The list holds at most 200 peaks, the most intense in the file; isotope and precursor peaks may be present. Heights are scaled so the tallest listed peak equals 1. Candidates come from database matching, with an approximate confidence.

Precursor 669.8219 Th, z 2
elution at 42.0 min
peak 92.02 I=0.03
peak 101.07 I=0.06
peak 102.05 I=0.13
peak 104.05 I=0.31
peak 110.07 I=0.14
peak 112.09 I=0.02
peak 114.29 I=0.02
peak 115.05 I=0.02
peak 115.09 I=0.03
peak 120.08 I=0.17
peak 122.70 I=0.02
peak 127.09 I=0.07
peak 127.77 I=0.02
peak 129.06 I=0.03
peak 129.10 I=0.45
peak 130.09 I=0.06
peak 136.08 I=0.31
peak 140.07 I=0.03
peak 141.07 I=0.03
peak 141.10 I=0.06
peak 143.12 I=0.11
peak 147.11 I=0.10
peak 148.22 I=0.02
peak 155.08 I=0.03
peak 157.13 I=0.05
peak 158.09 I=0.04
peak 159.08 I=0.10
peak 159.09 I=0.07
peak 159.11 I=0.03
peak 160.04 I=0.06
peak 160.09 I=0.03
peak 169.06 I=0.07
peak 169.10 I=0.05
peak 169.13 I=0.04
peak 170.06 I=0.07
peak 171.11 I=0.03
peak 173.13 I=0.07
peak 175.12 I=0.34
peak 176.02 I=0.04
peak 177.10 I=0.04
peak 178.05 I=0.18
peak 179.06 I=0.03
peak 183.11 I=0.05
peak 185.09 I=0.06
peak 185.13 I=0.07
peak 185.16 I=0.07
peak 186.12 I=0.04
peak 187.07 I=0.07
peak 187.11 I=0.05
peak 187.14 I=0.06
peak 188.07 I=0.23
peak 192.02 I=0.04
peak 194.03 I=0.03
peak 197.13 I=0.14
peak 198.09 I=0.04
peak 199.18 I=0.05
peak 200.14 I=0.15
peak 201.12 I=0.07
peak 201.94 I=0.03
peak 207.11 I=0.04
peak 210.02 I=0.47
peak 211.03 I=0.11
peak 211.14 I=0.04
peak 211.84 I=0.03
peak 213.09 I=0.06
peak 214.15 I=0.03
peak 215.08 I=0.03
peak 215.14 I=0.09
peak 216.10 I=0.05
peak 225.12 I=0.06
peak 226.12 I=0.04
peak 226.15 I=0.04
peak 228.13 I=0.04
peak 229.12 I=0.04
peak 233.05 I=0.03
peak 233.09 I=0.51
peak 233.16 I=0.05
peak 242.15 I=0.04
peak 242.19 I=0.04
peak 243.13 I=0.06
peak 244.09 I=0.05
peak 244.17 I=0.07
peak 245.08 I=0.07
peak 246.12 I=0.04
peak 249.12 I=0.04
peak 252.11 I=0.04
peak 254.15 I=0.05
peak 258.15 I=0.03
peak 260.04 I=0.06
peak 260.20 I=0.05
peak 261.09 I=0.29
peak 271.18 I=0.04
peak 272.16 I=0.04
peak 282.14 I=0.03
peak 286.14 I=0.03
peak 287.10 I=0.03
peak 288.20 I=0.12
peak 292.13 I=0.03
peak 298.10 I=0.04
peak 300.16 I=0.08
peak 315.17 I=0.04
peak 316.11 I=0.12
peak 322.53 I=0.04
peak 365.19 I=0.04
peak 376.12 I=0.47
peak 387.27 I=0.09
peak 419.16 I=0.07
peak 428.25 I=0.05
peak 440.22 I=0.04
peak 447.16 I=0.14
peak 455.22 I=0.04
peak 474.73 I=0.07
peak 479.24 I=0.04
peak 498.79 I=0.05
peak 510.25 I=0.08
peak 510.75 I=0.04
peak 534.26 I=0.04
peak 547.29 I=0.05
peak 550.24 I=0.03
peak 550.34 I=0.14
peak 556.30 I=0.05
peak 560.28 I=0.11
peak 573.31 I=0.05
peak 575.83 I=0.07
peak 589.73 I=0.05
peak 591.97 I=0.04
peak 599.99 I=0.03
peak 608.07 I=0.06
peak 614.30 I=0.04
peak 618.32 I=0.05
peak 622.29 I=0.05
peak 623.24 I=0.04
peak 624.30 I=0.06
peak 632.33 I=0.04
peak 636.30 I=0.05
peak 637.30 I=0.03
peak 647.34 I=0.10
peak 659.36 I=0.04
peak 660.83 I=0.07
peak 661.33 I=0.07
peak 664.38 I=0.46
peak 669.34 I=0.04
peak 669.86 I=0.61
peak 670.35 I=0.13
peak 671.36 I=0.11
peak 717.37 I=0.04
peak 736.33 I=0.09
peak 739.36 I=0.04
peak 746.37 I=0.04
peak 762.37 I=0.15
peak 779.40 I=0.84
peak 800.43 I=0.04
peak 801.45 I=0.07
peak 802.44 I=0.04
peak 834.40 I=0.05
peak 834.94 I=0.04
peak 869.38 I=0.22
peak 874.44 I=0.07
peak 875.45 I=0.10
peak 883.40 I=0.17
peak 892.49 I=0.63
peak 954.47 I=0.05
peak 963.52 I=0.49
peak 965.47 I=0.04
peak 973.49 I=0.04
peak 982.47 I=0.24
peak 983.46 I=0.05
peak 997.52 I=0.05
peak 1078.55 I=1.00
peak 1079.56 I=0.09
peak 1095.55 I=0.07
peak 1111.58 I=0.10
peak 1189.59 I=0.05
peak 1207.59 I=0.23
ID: MEDALDNYVIR (99%)
Monoisotopic mass: 1337.6286 Da; Intensity explained: 45%; Cleavages seen: 10 of 10; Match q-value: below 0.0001; Taxon: Mus musculus; Neutral mass: 1337.629 Da; Residues the ladder does not order: none
Annotation: 175.12 -> y1, 288.20 -> y2, 387.27 -> y3, 550.34 -> y4, 664.38 -> y5, 779.40 -> y6, 892.49 -> y7, 963.52 -> y8, 1078.55 -> y9, 1207.59 -> y10, 261.09 -> b2, 376.12 -> b3, 447.16 -> b4, 158.09 -> y1-NH3, 271.18 -> y2-NH3, 762.37 -> y6-NH3, 875.45 -> y7-NH3, 1189.59 -> y10-H2O, 233.09 -> a2, 419.16 -> a4, 157.13 -> int AL-CO, 159.08 -> int DA-CO, 185.13 -> int AL, 187.07 -> int DA, 201.12 -> int LD-CO, 229.12 -> int LD, 245.08 -> int ED, 298.10 -> int EDA-H2O, 300.16 -> int DAL, 316.11 -> int EDA, 102.05 -> immonium E, 104.05 -> immonium M, 112.09 -> immonium R-NH3, 136.08 -> immonium Y, 1079.56 -> y9 iso1

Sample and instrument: Species of origin: Mus musculus. Conditions of this sample: material: keratinocytes; genotype: Cre-inducible TurboID-MAP3K1 transgenic. Digest: trypsin. These are HCD spectra acquired on Orbitrap Eclipse.